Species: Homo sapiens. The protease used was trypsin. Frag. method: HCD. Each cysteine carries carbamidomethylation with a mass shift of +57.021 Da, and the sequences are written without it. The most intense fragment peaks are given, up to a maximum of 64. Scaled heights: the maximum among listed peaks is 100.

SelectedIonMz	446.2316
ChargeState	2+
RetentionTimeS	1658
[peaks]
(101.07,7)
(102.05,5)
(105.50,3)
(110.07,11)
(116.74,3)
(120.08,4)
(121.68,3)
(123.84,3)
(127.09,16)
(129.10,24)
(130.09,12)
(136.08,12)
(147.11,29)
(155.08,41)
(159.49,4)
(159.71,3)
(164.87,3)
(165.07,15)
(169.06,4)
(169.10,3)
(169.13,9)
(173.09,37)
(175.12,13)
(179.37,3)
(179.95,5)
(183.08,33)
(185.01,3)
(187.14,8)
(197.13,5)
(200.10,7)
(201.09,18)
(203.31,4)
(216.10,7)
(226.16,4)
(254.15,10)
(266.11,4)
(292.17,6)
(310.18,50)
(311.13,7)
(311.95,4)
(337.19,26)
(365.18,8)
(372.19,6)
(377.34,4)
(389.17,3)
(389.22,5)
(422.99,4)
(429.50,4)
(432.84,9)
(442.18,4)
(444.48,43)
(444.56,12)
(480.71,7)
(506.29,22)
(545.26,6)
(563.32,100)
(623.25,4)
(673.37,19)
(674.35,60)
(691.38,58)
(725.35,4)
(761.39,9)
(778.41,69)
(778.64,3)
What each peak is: 147.11 (y1); 310.18 (y2); 506.29 (y4); 563.32 (y5); 691.38 (y6); 778.41 (y7); 201.09 (b2); 129.10 (y1-H2O); 130.09 (y1-NH3); 674.35 (y6-NH3); 761.39 (y7-NH3); 183.08 (b2-H2O); 311.13 (b3-H2O); 173.09 (a2); 127.09 (int GP-CO); 155.08 (int GP); 216.10 (int SQ); 254.15 (int GPV); 101.07 (immonium Q); 136.08 (immonium Y)
Candidate peptides: {"[Acetyl]-ASQGPVYK": "almost certain, 99%"}
Modifications: acetylation on the N-terminus | Formula: C40H62N10O13 | Mass error: -1.3 ppm | Share of listed intensity explained: 67% | Bonds covered: 6 of 7 | From protein: Calcium-regulated heat-stable protein 1 (CARHSP1, Q9Y2V2) | Residues: 57-64 | Neutral mass: 890.449 Da